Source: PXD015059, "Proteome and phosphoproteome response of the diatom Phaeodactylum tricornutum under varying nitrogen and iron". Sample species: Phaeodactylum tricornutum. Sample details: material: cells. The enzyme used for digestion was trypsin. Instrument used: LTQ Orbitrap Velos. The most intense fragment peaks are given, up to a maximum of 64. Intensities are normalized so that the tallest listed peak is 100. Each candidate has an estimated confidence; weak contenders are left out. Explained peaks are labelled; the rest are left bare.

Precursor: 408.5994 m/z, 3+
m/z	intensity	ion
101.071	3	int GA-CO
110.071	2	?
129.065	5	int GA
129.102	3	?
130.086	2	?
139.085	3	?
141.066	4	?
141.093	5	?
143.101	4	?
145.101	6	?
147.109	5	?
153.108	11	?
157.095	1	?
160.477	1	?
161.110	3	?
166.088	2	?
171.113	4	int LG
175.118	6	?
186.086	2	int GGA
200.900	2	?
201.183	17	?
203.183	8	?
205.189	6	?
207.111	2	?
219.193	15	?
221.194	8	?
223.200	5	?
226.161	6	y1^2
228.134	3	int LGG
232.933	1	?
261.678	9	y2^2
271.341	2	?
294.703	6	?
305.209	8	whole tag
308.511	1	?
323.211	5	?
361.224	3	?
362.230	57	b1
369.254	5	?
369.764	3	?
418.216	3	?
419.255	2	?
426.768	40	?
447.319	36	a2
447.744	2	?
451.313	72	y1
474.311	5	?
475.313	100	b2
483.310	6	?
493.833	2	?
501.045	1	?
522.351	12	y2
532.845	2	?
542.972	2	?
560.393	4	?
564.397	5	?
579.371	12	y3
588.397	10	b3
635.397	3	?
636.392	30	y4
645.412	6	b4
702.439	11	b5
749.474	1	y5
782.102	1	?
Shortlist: {"(itraq8)-GLLGGAK(itraq8)": "very strong, 99%"}
Mods: an iTRAQ 8-plex tag on the N-terminus and an iTRAQ 8-plex tag on K7; Precursor mass error: -7.8 ppm; Backbone bonds with an ion: 6 of 6; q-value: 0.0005; Taxon: Phaeodactylum tricornutum; Observed mass: 1222.776 Da; Residues the ladder does not order: none